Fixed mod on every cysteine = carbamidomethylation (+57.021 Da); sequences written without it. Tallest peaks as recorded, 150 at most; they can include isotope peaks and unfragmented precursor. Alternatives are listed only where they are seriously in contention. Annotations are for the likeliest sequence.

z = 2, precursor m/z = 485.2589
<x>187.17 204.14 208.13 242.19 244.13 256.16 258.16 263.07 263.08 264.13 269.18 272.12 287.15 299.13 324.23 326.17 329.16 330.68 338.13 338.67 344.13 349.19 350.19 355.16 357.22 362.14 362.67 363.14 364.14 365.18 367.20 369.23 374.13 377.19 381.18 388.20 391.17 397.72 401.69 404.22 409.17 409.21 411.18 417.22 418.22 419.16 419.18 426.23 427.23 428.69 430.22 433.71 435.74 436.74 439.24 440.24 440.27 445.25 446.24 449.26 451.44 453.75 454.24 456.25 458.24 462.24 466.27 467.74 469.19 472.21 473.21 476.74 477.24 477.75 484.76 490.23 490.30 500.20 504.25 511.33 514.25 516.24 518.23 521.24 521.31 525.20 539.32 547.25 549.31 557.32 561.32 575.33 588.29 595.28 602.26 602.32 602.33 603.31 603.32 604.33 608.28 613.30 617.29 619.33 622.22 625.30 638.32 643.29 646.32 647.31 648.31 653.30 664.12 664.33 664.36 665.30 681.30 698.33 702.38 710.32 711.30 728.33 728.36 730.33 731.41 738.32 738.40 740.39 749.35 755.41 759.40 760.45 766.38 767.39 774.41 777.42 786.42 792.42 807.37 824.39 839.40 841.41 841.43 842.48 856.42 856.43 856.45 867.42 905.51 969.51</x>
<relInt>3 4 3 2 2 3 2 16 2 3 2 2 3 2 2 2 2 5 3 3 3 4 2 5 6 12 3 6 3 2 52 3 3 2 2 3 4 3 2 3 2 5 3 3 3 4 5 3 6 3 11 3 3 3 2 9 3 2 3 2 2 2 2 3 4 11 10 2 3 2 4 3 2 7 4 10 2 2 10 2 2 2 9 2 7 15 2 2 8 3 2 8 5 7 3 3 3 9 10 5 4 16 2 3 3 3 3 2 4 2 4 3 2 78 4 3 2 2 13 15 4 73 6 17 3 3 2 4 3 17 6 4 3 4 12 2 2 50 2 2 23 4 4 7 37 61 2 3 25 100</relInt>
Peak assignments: 204.14: y2, 242.19: b2, 357.22: b3, 362.14: DM[+15.9949]V internal, 363.14: DM[+15.9949]V internal 13C, 367.20: y3, 466.27: y4, 476.74: precursor-NH3++, 477.24: precursor-NH3++ 13C, 490.23: KDM[+15.9949]V internal, 504.25: b4, 525.20: DM[+15.9949]VY internal, 539.32: b5-CH4SO, 549.31: y5-CH4SO, 603.32: b5, 604.33: b5 13C, 613.30: y5, 664.33: y6-CH4SO, 702.38: b6-CH4SO, 710.32: y6-H2O, 711.30: y6-NH3, 728.33: y6, 749.35: b6-NH3, 759.40: b7-CH4SO, 766.38: b6, 792.42: y7-CH4SO, 839.40: y7-NH3, 856.42: y7, 969.51: precursor
Possible identities: {"LKDM[+15.9949]VYGK": "firm"}
Molecular formula: C43H72N10O13S
Calculated monoisotopic mass: 968.5001 Da
Precursor mass error: +3.2 ppm
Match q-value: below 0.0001
Source protein: Twin-arginine translocation signal domain protein (BruAb1_0518, Q57EM5)
Taxon: Brucella abortus

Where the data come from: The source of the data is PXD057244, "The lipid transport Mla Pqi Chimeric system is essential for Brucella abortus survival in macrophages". The sample was prepared from Brucella abortus. Cells lysed with DDM buffer and sonicated; avidin blocking; MpcA-StrepTag affinity purification on MagStrep XT beads; FASP tryptic digestion; LC-MS/MS on a timsTOF Pro. Conditions of this sample: material: cell lysate; extract: Strep-tag affinity pull-down of MpcA (MagStrep XT beads). Digestion: trypsin. The measurements were made on timsTOF Pro.